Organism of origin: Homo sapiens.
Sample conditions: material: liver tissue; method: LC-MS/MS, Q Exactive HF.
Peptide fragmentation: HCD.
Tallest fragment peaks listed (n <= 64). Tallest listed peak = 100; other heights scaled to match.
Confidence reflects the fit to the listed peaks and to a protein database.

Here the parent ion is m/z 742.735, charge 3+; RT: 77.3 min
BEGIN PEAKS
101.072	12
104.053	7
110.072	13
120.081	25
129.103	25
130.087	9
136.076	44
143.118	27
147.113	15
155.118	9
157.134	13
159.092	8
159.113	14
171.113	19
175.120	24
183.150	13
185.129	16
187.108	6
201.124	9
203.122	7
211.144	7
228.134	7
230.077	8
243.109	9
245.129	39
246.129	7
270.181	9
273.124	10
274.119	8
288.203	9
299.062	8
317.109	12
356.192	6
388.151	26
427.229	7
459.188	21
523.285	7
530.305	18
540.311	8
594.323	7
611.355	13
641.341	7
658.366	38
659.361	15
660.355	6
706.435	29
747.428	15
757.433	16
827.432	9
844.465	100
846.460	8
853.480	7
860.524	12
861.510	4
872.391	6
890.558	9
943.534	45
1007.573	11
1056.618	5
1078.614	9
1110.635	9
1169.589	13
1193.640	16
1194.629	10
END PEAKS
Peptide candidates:
- ALLNQALESNDLVSVQNQLR at M+1 (highly likely, 90%)
Mods: none
Chemical formula: C94H161N29O33
Theoretical neutral mass: 2224.1812 Da
Matched intensity: 46%
Cleavages seen: 12 of 19
Taxon: Homo sapiens
Precursor neutral mass: 2225.183 Da (M+1 peak)
Fragment ions:
ion	m/z
y1	175.12
y2	288.20
y4	530.31
y5	658.37
y6	757.43
y7	844.47
y8	943.53
y9	1056.62
b2	185.13
b5	540.31
b6	611.36
b8	853.48
b11	1169.59
y5-17	641.34
y7-17	827.43
b5-17	523.29
b6-17	594.32
a2	157.13
int. VS-28	159.11
int. VS	187.11
int. LN	228.13
int. ND	230.08
int. NQ	243.11
int. SND	317.11
int. LNQ	356.19
int. LNQA	427.23
imm. Q	101.07